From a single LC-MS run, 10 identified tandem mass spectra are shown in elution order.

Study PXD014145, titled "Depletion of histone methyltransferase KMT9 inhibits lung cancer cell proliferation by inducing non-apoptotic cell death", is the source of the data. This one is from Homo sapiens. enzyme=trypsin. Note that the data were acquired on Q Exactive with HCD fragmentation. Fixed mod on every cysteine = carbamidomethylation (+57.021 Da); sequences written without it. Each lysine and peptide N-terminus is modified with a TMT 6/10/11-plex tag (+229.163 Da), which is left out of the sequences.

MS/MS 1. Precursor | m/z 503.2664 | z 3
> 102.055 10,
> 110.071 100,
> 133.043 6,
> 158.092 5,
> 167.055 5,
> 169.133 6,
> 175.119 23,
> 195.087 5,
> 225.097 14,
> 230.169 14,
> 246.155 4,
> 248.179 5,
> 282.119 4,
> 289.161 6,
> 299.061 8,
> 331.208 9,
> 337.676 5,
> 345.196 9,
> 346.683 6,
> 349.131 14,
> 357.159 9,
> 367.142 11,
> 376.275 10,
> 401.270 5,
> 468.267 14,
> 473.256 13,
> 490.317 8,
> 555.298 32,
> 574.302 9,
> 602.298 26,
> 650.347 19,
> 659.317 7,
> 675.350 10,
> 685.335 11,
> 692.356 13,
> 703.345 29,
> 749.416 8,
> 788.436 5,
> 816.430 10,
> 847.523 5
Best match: DQETLHSHGVR
Reliability: 99%
Cleavages seen: 9 of 10
Observed mass: 1506.777 Da
Annotation:
> 102.055 10 = immonium E,
> 110.071 100 = immonium H,
> 133.043 6 = ?,
> 158.092 5 = y(1)-NH3,
> 167.055 5 = ?,
> 169.133 6 = ?,
> 175.119 23 = y(1),
> 195.087 5 = internal-HG,
> 225.097 14 = internal-HS,
> 230.169 14 = whole tag,
> 246.155 4 = ?,
> 248.179 5 = ?,
> 282.119 4 = internal-SHG,
> 289.161 6 = ?,
> 299.061 8 = ?,
> 331.208 9 = y(3),
> 337.676 5 = y(6)-H2O++,
> 345.196 9 = b(1),
> 346.683 6 = y(6)++,
> 349.131 14 = ?,
> 357.159 9 = ?,
> 367.142 11 = ?,
> 376.275 10 = ?,
> 401.270 5 = ?,
> 468.267 14 = y(4),
> 473.256 13 = b(2),
> 490.317 8 = ?,
> 555.298 32 = y(5),
> 574.302 9 = a(3),
> 602.298 26 = b(3),
> 650.347 19 = ?,
> 659.317 7 = ?,
> 675.350 10 = a(4),
> 685.335 11 = b(4)-H2O,
> 692.356 13 = y(6),
> 703.345 29 = b(4),
> 749.416 8 = ?,
> 788.436 5 = a(5),
> 816.430 10 = b(5),
> 847.523 5 = ?

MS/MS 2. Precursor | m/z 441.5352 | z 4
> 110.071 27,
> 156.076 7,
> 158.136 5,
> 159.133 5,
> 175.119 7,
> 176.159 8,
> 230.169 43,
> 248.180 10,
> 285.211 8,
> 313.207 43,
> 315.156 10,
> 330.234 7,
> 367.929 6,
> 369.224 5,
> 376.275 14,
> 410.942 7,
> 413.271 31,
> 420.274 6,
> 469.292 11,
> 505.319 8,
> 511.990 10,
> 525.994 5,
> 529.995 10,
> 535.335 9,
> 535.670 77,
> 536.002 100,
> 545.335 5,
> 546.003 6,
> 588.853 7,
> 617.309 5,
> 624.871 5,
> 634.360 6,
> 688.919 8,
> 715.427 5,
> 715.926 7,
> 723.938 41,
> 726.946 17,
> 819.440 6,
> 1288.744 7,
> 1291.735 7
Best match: KKGQEEK
Reliability: 90%
Cleavages seen: 5 of 6
Observed mass: 1762.112 Da
Annotation:
> 110.071 27 = ?,
> 156.076 7 = ?,
> 158.136 5 = ?,
> 159.133 5 = ?,
> 175.119 7 = ?,
> 176.159 8 = ?,
> 230.169 43 = whole tag,
> 248.180 10 = ?,
> 285.211 8 = ?,
> 313.207 43 = ?,
> 315.156 10 = ?,
> 330.234 7 = ?,
> 367.929 6 = ?,
> 369.224 5 = ?,
> 376.275 14 = y(1),
> 410.942 7 = ?,
> 413.271 31 = ?,
> 420.274 6 = b(5)+++,
> 469.292 11 = ?,
> 505.319 8 = y(2),
> 511.990 10 = ?,
> 525.994 5 = ?,
> 529.995 10 = ?,
> 535.335 9 = ?,
> 535.670 77 = ?,
> 536.002 100 = ?,
> 545.335 5 = ?,
> 546.003 6 = ?,
> 588.853 7 = y(6)++,
> 617.309 5 = ?,
> 624.871 5 = ?,
> 634.360 6 = y(3),
> 688.919 8 = ?,
> 715.427 5 = ?,
> 715.926 7 = ?,
> 723.938 41 = ?,
> 726.946 17 = ?,
> 819.440 6 = y(5),
> 1288.744 7 = ?,
> 1291.735 7 = ?

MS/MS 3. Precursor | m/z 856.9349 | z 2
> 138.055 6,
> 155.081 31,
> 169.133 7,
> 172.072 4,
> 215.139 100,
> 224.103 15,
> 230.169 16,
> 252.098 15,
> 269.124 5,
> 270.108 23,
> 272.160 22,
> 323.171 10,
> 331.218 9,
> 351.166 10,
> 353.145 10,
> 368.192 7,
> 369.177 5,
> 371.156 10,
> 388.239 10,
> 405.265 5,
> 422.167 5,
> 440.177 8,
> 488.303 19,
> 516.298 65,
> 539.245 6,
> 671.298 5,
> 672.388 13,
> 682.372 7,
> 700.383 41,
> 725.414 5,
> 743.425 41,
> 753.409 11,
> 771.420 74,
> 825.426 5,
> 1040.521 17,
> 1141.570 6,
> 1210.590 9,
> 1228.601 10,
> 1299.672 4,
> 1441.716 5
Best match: TGQPSAPGDTSVNGPV
Reliability: 99%
Cleavages seen: 10 of 15
Observed mass: 1711.855 Da
Annotation:
> 138.055 6 = ?,
> 155.081 31 = internal-PG,
> 169.133 7 = ?,
> 172.072 4 = internal-NG,
> 215.139 100 = y(2),
> 224.103 15 = ?,
> 230.169 16 = whole tag,
> 252.098 15 = ?,
> 269.124 5 = internal-NGP,
> 270.108 23 = internal-PGD,
> 272.160 22 = y(3),
> 323.171 10 = ?,
> 331.218 9 = b(1),
> 351.166 10 = ?,
> 353.145 10 = ?,
> 368.192 7 = y(4)-H2O,
> 369.177 5 = y(4)-NH3,
> 371.156 10 = internal-PGDT,
> 388.239 10 = b(2),
> 405.265 5 = ?,
> 422.167 5 = ?,
> 440.177 8 = ?,
> 488.303 19 = a(3),
> 516.298 65 = b(3),
> 539.245 6 = ?,
> 671.298 5 = ?,
> 672.388 13 = a(5),
> 682.372 7 = b(5)-H2O,
> 700.383 41 = b(5),
> 725.414 5 = ?,
> 743.425 41 = a(6),
> 753.409 11 = b(6)-H2O,
> 771.420 74 = b(6),
> 825.426 5 = ?,
> 1040.521 17 = b(9),
> 1141.570 6 = b(10),
> 1210.590 9 = b(11)-H2O,
> 1228.601 10 = b(11),
> 1299.672 4 = ?,
> 1441.716 5 = b(13)

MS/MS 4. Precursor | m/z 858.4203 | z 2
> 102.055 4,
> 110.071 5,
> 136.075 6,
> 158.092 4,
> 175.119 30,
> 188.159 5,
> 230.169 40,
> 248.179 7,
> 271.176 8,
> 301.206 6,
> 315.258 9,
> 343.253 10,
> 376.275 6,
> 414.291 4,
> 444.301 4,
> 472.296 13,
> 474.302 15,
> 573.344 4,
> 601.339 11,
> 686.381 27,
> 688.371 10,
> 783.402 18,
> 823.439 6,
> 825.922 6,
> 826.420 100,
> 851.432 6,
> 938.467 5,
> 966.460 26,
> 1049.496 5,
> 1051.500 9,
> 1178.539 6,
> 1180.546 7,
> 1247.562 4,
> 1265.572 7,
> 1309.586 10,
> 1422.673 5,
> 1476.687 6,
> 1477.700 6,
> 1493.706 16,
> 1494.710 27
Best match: LEESYDM(+15.99)ESVLR
Reliability: 99%
Cleavages seen: 8 of 11
Observed mass: 1714.826 Da
Annotation:
> 102.055 4 = immonium E,
> 110.071 5 = ?,
> 136.075 6 = immonium Y,
> 158.092 4 = y(1)-NH3,
> 175.119 30 = y(1),
> 188.159 5 = ?,
> 230.169 40 = whole tag,
> 248.179 7 = ?,
> 271.176 8 = y(2)-NH3,
> 301.206 6 = ?,
> 315.258 9 = a(1),
> 343.253 10 = b(1),
> 376.275 6 = ?,
> 414.291 4 = ?,
> 444.301 4 = a(2),
> 472.296 13 = b(2),
> 474.302 15 = y(4),
> 573.344 4 = a(3),
> 601.339 11 = b(3),
> 686.381 27 = y(6)-CH4SO,
> 688.371 10 = b(4),
> 783.402 18 = ?,
> 823.439 6 = a(5),
> 825.922 6 = ?,
> 826.420 100 = precursor-CH4SO++,
> 851.432 6 = b(5),
> 938.467 5 = a(6),
> 966.460 26 = b(6),
> 1049.496 5 = b(7)-CH4SO,
> 1051.500 9 = y(9)-CH4SO,
> 1178.539 6 = b(8)-CH4SO,
> 1180.546 7 = y(10)-CH4SO,
> 1247.562 4 = ?,
> 1265.572 7 = b(9)-CH4SO,
> 1309.586 10 = y(11)-CH4SO,
> 1422.673 5 = ?,
> 1476.687 6 = ?,
> 1477.700 6 = ?,
> 1493.706 16 = ?,
> 1494.710 27 = ?

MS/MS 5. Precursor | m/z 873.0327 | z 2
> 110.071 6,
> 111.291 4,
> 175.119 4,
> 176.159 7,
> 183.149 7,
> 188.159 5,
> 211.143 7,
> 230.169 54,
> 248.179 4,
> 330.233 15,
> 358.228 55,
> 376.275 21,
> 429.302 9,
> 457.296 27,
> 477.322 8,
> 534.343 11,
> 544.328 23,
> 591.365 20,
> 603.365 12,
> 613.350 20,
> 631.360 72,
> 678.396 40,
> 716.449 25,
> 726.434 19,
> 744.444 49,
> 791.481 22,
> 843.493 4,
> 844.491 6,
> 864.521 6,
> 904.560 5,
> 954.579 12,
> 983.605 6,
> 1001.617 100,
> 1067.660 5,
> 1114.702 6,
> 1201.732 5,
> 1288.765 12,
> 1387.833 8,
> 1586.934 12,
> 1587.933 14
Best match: QVSSIPIISGGTK
Reliability: 99%
Cleavages seen: 12 of 12
Observed mass: 1744.051 Da
Annotation:
> 110.071 6 = ?,
> 111.291 4 = ?,
> 175.119 4 = ?,
> 176.159 7 = ?,
> 183.149 7 = internal-IP-CO,
> 188.159 5 = ?,
> 211.143 7 = internal-IP,
> 230.169 54 = whole tag,
> 248.179 4 = ?,
> 330.233 15 = a(1),
> 358.228 55 = b(1),
> 376.275 21 = y(1),
> 429.302 9 = a(2),
> 457.296 27 = b(2),
> 477.322 8 = y(2),
> 534.343 11 = y(3),
> 544.328 23 = b(3),
> 591.365 20 = y(4),
> 603.365 12 = a(4),
> 613.350 20 = b(4)-H2O,
> 631.360 72 = b(4),
> 678.396 40 = y(5),
> 716.449 25 = a(5),
> 726.434 19 = b(5)-H2O,
> 744.444 49 = b(5),
> 791.481 22 = y(6),
> 843.493 4 = ?,
> 844.491 6 = ?,
> 864.521 6 = precursor-NH3++,
> 904.560 5 = y(7),
> 954.579 12 = b(7),
> 983.605 6 = y(8)-H2O,
> 1001.617 100 = y(8),
> 1067.660 5 = b(8),
> 1114.702 6 = y(9),
> 1201.732 5 = y(10),
> 1288.765 12 = y(11),
> 1387.833 8 = y(12),
> 1586.934 12 = ?,
> 1587.933 14 = ?

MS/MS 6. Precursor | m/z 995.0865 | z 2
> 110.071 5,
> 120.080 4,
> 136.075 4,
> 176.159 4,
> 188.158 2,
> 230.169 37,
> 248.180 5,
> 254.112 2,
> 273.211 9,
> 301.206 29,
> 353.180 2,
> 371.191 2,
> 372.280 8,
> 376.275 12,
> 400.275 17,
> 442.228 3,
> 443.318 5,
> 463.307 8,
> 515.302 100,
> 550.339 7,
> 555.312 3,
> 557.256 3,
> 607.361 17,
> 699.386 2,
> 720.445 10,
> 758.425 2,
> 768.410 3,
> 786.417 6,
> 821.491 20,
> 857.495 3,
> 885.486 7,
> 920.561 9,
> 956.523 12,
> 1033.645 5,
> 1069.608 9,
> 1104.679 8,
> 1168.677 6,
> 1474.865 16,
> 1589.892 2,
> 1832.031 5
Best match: AVDPSSVALVTLGSSK
Reliability: 99%
Cleavages seen: 14 of 15
Observed mass: 1988.158 Da
Annotation:
> 110.071 5 = ?,
> 120.080 4 = ?,
> 136.075 4 = ?,
> 176.159 4 = ?,
> 188.158 2 = ?,
> 230.169 37 = whole tag,
> 248.180 5 = ?,
> 254.112 2 = ?,
> 273.211 9 = a(1),
> 301.206 29 = b(1),
> 353.180 2 = ?,
> 371.191 2 = internal-PSSV,
> 372.280 8 = a(2),
> 376.275 12 = y(1),
> 400.275 17 = b(2),
> 442.228 3 = internal-PSSVA,
> 443.318 5 = ?,
> 463.307 8 = y(2),
> 515.302 100 = b(3),
> 550.339 7 = y(3),
> 555.312 3 = internal-PSSVAL,
> 557.256 3 = ?,
> 607.361 17 = y(4),
> 699.386 2 = b(5),
> 720.445 10 = y(5),
> 758.425 2 = a(6),
> 768.410 3 = b(6)-H2O,
> 786.417 6 = b(6),
> 821.491 20 = y(6),
> 857.495 3 = a(7),
> 885.486 7 = b(7),
> 920.561 9 = y(7),
> 956.523 12 = b(8),
> 1033.645 5 = y(8),
> 1069.608 9 = b(9),
> 1104.679 8 = y(9),
> 1168.677 6 = b(10),
> 1474.865 16 = y(13),
> 1589.892 2 = y(14),
> 1832.031 5 = ?

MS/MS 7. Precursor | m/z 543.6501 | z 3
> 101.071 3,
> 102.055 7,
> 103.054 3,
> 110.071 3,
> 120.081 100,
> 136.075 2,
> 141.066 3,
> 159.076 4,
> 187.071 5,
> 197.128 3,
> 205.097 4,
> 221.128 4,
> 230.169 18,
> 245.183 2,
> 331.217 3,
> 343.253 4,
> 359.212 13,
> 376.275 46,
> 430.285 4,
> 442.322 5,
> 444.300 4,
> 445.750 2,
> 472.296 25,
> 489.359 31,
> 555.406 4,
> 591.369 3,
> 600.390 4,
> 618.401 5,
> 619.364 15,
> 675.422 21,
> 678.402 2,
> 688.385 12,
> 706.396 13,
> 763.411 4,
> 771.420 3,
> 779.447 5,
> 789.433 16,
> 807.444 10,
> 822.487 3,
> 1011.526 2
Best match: ELFSTFGELK
Reliability: 99%
Cleavages seen: 9 of 9
Observed mass: 1627.928 Da
Annotation:
> 101.071 3 = ?,
> 102.055 7 = immonium E,
> 103.054 3 = ?,
> 110.071 3 = ?,
> 120.081 100 = immonium F,
> 136.075 2 = ?,
> 141.066 3 = ?,
> 159.076 4 = internal-GE-CO,
> 187.071 5 = internal-GE,
> 197.128 3 = ?,
> 205.097 4 = internal-FG,
> 221.128 4 = ?,
> 230.169 18 = whole tag,
> 245.183 2 = y(2)++,
> 331.217 3 = a(1),
> 343.253 4 = ?,
> 359.212 13 = b(1),
> 376.275 46 = y(1),
> 430.285 4 = ?,
> 442.322 5 = ?,
> 444.300 4 = a(2),
> 445.750 2 = ?,
> 472.296 25 = b(2),
> 489.359 31 = y(2),
> 555.406 4 = ?,
> 591.369 3 = a(3),
> 600.390 4 = y(3)-H2O,
> 618.401 5 = y(3),
> 619.364 15 = b(3),
> 675.422 21 = y(4),
> 678.402 2 = a(4),
> 688.385 12 = b(4)-H2O,
> 706.396 13 = b(4),
> 763.411 4 = ?,
> 771.420 3 = ?,
> 779.447 5 = a(5),
> 789.433 16 = b(5)-H2O,
> 807.444 10 = b(5),
> 822.487 3 = y(5),
> 1011.526 2 = b(7)

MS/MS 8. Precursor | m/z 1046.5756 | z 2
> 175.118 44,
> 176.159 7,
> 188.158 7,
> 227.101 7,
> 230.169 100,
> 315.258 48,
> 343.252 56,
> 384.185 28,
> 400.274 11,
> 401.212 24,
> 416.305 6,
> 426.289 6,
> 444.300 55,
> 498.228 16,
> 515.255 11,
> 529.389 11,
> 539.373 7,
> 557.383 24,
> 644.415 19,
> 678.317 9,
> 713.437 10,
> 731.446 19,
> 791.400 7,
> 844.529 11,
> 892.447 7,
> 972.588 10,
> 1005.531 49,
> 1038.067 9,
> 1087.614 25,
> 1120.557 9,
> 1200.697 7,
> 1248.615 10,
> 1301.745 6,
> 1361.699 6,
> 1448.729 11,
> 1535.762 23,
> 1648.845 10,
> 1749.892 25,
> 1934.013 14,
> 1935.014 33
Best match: ITISSLQDLTLYNPER
Reliability: 99%
Cleavages seen: 14 of 15
Observed mass: 2091.137 Da
Annotation:
> 175.118 44 = y(1),
> 176.159 7 = ?,
> 188.158 7 = ?,
> 227.101 7 = internal-PE,
> 230.169 100 = whole tag,
> 315.258 48 = a(1),
> 343.252 56 = b(1),
> 384.185 28 = y(3)-NH3,
> 400.274 11 = ?,
> 401.212 24 = y(3),
> 416.305 6 = a(2),
> 426.289 6 = b(2)-H2O,
> 444.300 55 = b(2),
> 498.228 16 = y(4)-NH3,
> 515.255 11 = y(4),
> 529.389 11 = a(3),
> 539.373 7 = b(3)-H2O,
> 557.383 24 = b(3),
> 644.415 19 = b(4),
> 678.317 9 = y(5),
> 713.437 10 = b(5)-H2O,
> 731.446 19 = b(5),
> 791.400 7 = y(6),
> 844.529 11 = b(6),
> 892.447 7 = y(7),
> 972.588 10 = b(7),
> 1005.531 49 = y(8),
> 1038.067 9 = precursor-NH3++,
> 1087.614 25 = b(8),
> 1120.557 9 = y(9),
> 1200.697 7 = b(9),
> 1248.615 10 = y(10),
> 1301.745 6 = b(10),
> 1361.699 6 = y(11),
> 1448.729 11 = y(12),
> 1535.762 23 = y(13),
> 1648.845 10 = y(14),
> 1749.892 25 = y(15),
> 1934.013 14 = ?,
> 1935.014 33 = ?

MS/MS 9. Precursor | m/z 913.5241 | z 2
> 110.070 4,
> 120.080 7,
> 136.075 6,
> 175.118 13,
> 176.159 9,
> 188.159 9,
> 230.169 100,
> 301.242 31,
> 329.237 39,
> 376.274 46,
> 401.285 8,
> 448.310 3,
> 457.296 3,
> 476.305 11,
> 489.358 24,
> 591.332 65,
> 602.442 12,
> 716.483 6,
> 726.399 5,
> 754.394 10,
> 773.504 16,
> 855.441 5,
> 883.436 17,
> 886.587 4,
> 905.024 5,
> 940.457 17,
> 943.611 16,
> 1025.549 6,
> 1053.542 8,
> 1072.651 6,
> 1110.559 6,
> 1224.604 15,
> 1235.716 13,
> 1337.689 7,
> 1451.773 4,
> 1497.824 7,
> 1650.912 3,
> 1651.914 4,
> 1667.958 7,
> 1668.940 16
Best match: VFDYEGLGNLLK
Reliability: 99%
Cleavages seen: 11 of 11
Observed mass: 1825.034 Da
Annotation:
> 110.070 4 = ?,
> 120.080 7 = immonium F,
> 136.075 6 = immonium Y,
> 175.118 13 = ?,
> 176.159 9 = ?,
> 188.159 9 = ?,
> 230.169 100 = whole tag,
> 301.242 31 = a(1),
> 329.237 39 = b(1),
> 376.274 46 = y(1),
> 401.285 8 = ?,
> 448.310 3 = a(2),
> 457.296 3 = ?,
> 476.305 11 = b(2),
> 489.358 24 = y(2),
> 591.332 65 = b(3),
> 602.442 12 = y(3),
> 716.483 6 = y(4),
> 726.399 5 = a(4),
> 754.394 10 = b(4),
> 773.504 16 = y(5),
> 855.441 5 = a(5),
> 883.436 17 = b(5),
> 886.587 4 = y(6),
> 905.024 5 = ?,
> 940.457 17 = b(6),
> 943.611 16 = y(7),
> 1025.549 6 = a(7),
> 1053.542 8 = b(7),
> 1072.651 6 = y(8),
> 1110.559 6 = b(8),
> 1224.604 15 = b(9),
> 1235.716 13 = y(9),
> 1337.689 7 = b(10),
> 1451.773 4 = ?,
> 1497.824 7 = ?,
> 1650.912 3 = ?,
> 1651.914 4 = ?,
> 1667.958 7 = ?,
> 1668.940 16 = ?

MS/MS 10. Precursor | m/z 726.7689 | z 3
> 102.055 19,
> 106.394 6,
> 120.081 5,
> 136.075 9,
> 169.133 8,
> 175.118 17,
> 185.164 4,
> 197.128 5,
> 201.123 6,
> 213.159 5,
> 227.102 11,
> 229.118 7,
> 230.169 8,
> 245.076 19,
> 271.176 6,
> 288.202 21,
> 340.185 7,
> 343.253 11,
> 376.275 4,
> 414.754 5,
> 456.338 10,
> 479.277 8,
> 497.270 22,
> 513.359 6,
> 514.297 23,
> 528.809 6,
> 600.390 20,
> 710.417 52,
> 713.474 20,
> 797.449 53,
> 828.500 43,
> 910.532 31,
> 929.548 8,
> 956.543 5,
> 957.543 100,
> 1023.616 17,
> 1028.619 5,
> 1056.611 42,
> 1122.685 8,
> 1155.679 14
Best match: LLGSLDEVVLLSPVPELR
Reliability: 99%
Cleavages seen: 15 of 17
Observed mass: 2177.285 Da
Annotation:
> 102.055 19 = immonium E,
> 106.394 6 = ?,
> 120.081 5 = ?,
> 136.075 9 = ?,
> 169.133 8 = internal-PV-CO,
> 175.118 17 = y(1),
> 185.164 4 = internal-VL-CO,
> 197.128 5 = internal-PV,
> 201.123 6 = internal-SL,
> 213.159 5 = internal-VL,
> 227.102 11 = internal-PE,
> 229.118 7 = internal-LD,
> 230.169 8 = whole tag,
> 245.076 19 = internal-DE,
> 271.176 6 = y(2)-NH3,
> 288.202 21 = y(2),
> 340.185 7 = internal-PEL,
> 343.253 11 = b(1),
> 376.275 4 = ?,
> 414.754 5 = ?,
> 456.338 10 = b(2),
> 479.277 8 = ?,
> 497.270 22 = y(4)-NH3,
> 513.359 6 = b(3),
> 514.297 23 = y(4),
> 528.809 6 = ?,
> 600.390 20 = b(4),
> 710.417 52 = y(6),
> 713.474 20 = b(5),
> 797.449 53 = y(7),
> 828.500 43 = b(6),
> 910.532 31 = y(8),
> 929.548 8 = a(7),
> 956.543 5 = ?,
> 957.543 100 = b(7),
> 1023.616 17 = y(9),
> 1028.619 5 = a(8),
> 1056.611 42 = b(8),
> 1122.685 8 = y(10),
> 1155.679 14 = b(9)